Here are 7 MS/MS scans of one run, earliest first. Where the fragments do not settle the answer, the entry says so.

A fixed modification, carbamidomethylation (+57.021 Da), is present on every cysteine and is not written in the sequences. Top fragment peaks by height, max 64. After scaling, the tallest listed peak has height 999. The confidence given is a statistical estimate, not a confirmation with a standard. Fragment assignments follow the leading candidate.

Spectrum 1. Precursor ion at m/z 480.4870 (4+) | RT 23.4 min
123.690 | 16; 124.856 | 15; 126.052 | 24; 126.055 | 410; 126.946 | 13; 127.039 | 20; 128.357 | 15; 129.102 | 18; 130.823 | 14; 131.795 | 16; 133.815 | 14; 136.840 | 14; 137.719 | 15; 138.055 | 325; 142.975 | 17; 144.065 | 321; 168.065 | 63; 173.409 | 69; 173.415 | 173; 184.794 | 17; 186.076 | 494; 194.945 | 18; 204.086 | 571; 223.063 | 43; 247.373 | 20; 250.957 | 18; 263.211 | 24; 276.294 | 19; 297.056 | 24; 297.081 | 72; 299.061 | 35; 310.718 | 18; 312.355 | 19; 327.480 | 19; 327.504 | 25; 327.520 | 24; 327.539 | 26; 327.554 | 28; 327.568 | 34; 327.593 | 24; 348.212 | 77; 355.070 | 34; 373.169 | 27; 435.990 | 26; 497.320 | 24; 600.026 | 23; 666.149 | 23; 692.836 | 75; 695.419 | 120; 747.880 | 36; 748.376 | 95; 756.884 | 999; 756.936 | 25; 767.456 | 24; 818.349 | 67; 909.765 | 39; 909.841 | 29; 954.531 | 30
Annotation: none made
Peptide candidates: unknown
Observed mass: 1917.919 Da

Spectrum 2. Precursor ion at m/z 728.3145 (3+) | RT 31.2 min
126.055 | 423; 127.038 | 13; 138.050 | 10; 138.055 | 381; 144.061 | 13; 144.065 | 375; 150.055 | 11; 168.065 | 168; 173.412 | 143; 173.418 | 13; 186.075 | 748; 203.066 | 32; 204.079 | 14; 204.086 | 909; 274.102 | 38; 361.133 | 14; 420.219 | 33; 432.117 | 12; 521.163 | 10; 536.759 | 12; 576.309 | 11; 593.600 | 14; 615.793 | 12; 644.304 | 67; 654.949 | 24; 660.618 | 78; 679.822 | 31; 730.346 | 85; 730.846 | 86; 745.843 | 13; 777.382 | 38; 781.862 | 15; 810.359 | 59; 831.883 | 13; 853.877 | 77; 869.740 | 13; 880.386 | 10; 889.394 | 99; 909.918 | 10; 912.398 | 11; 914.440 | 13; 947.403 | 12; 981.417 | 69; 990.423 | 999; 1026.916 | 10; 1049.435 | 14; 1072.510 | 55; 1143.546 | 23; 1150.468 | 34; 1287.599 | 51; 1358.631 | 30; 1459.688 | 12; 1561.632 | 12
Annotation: 420.22 y4 | 576.31 y6 | 777.38 y8 | 914.44 y9 | 1072.51 y11 | 536.76 y11++ | 1143.55 y12 | 615.79 y13++ | 1287.60 y14 | 644.30 y14++ | 1358.63 y15 | 679.82 y15++ | 1459.69 y16 | 730.35 y16++ | 810.36 y17++ | 853.88 y18++ | 889.39 y19++ | 203.07 b2 | 274.10 b3 | 361.13 b4 | 521.16 b5 | 880.39 y19-H2O++ | 138.06 HexNAc fragment | 144.07 HexNAc fragment | 168.07 HexNAc-2H2O | 186.08 HexNAc-H2O | 204.09 HexNAc | 660.62 Y0+++ | 990.42 Y0++ | 730.85 y16++ isotope
Peptide candidates:
  SDASCTAGSAGTHSNGVSTGR and O-linked sugar of composition HexNAc1 (+203.079 Da), position not fixed by the fragments (highly likely, 90%)
Observed mass: 2181.922 Da

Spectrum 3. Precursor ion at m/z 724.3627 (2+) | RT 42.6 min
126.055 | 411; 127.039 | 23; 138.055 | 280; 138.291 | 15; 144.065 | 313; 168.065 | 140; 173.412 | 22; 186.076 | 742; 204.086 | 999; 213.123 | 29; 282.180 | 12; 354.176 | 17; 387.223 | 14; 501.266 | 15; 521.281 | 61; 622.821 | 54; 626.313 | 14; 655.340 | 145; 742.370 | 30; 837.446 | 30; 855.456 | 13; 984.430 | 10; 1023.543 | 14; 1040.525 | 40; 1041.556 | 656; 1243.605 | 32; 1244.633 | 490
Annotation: 501.27 y4 | 655.34 y6 | 742.37 y7 | 855.46 y8 | 387.22 b4 | 837.45 y8-H2O | 282.18 b3-H2O | 138.06 HexNAc fragment | 144.07 HexNAc fragment | 168.07 HexNAc-2H2O | 186.08 HexNAc-H2O | 204.09 HexNAc | 521.28 Y0++ | 622.82 Y1++ | 1041.56 Y0 | 1244.63 Y1
Peptide candidates:
  VSLSPGPEQK plus O-linked sugar of composition HexNAc2 (+406.159 Da), site not determined (highly likely, 90%)
Observed mass: 1446.711 Da

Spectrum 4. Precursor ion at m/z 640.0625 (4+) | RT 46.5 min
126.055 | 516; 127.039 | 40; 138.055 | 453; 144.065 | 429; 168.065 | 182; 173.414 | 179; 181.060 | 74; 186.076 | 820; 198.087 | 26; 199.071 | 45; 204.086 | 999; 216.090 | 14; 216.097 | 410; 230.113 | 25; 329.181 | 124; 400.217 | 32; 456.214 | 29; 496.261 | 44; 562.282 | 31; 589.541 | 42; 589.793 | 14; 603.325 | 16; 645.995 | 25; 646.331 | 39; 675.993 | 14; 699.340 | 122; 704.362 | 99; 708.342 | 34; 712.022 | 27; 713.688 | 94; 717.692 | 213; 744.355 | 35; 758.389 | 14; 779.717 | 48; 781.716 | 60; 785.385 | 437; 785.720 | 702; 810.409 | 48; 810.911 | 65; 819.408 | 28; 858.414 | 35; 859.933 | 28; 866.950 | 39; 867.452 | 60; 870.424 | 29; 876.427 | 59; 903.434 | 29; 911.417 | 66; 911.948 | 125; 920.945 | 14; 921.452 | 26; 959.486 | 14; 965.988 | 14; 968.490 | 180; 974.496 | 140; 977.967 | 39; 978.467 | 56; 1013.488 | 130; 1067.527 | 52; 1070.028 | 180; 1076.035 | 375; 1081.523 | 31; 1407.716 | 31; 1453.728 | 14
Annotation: none made
Peptide candidates: unidentified
Observed mass: 2556.221 Da

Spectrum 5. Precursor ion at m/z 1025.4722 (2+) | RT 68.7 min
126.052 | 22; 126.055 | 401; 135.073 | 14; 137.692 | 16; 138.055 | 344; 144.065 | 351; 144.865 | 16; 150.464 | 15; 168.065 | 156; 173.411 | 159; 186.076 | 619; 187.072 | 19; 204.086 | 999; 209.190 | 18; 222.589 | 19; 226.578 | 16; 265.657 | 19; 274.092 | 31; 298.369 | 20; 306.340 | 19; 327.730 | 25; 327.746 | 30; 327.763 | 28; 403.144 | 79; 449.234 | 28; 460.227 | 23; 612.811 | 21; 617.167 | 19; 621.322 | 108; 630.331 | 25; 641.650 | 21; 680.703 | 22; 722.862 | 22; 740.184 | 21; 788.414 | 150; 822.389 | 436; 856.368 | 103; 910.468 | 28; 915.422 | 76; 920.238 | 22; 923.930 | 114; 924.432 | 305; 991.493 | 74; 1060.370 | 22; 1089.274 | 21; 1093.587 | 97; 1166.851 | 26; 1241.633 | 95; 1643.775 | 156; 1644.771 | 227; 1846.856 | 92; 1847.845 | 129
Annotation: none made
Peptide candidates: none found
Observed mass: 2048.930 Da

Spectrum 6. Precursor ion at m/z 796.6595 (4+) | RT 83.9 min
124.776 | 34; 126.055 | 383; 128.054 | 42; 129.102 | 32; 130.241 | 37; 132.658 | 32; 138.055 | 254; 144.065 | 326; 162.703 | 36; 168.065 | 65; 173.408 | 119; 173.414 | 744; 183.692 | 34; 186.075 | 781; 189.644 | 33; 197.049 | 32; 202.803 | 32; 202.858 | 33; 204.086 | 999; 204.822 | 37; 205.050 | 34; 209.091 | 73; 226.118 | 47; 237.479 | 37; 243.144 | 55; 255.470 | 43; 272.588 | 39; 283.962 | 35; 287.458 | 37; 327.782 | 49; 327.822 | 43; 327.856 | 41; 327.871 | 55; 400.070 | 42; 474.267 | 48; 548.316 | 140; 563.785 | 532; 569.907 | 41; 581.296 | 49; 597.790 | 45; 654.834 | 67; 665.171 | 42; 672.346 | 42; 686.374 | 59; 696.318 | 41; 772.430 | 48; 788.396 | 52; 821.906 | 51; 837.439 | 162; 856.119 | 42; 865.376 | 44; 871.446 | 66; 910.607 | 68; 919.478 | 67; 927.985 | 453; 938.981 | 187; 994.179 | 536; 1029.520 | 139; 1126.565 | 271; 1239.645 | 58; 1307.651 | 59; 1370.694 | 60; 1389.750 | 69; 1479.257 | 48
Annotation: none made
Peptide candidates: no reliable match
Observed mass: 3182.609 Da

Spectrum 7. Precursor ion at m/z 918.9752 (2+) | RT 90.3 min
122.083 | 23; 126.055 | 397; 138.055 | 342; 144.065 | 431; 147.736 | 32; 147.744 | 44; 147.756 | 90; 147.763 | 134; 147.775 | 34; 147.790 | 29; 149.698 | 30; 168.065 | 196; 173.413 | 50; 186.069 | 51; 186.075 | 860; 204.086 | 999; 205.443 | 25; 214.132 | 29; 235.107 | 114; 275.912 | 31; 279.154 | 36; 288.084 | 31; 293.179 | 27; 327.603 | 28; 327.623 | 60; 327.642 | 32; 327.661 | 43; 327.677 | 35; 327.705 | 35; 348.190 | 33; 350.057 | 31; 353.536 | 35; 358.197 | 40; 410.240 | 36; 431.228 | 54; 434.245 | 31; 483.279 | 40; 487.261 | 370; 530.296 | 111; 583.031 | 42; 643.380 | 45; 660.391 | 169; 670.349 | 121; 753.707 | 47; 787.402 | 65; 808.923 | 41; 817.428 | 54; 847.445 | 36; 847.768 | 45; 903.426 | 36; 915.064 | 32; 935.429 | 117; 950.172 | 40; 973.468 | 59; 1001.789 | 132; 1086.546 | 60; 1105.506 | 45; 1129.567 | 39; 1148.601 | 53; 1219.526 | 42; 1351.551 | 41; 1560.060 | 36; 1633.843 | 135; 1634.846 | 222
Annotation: 487.26 y4 | 787.40 y7 | 973.47 y9 | 1086.55 y10 | 235.11 b2 | 348.19 b3 | 847.45 b8 | 431.23 b4-H2O | 530.30 b5-H2O | 643.38 b6-H2O | 138.06 HexNAc fragment | 144.07 HexNAc fragment | 168.07 HexNAc-2H2O | 186.08 HexNAc-H2O | 204.09 HexNAc | 817.43 Y0++ | 1633.84 Y0 | 1634.85 Y0 isotope
Peptide candidates:
  AYLTVLADQATPTNR with O-linked sugar of composition HexNAc1 (+203.079 Da) (unlocalised) (highly likely, 90%)
Observed mass: 1835.936 Da

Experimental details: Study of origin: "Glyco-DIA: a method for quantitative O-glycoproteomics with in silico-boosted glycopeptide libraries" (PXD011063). Sample species: Homo sapiens. Digested with trypsin. How were the spectra acquired? On Orbitrap Fusion, using HCD.